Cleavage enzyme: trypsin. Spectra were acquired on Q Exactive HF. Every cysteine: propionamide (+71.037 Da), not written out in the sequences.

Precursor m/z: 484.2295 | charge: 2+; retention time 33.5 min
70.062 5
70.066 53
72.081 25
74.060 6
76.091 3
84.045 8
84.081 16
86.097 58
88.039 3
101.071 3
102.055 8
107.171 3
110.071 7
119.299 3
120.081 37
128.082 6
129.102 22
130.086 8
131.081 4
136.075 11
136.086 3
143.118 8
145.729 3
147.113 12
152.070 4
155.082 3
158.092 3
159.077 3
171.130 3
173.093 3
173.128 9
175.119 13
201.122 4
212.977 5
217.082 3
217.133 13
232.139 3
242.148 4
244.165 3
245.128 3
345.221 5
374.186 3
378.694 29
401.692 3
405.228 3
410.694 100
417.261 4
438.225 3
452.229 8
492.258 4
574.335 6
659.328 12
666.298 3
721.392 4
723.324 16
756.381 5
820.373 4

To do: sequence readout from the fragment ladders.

Precursor (2+) at m/z 484.2295: neutral mass 966.444 Da.

Beginning at water plus a proton (19.018), read the y ions from the C-terminus:
y1 175.119: +156.101 = R
y2 232.139: +57.020 = G
y3 345.221: +113.082 = L/I
y4 492.258: +147.037 = M(+15.99)
y5 666.298: +174.040 = C(+71.04)
y6 723.324: +57.026 = G
y7 820.373: +97.049 = P
Gap between the last y ion and the whole peptide (MH+): 147.08 = F

FPGCM(ox)LGR, calculated mass 966.442 Da, is the peptide that was matched. The mass differences alone cannot distinguish L from I.

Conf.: confident, 99%
What each peak is: 70.07 [P immonium] | 86.10 [L/I immonium] | 120.08 [F immonium] | 155.08 [int. PG] | 158.09 [y1-NH3] | 175.12 [y1] | 217.13 [a2] | 232.14 [y2] | 245.13 [b2] | 345.22 [y3] | 378.69 [y7-CH4SO++] | 410.69 [y7++] | 452.23 [parent-CH4SO++] | 492.26 [y4] | 659.33 [y6-CH4SO] | 666.30 [y5] | 723.32 [y6] | 756.38 [y7-CH4SO] | 820.37 [y7]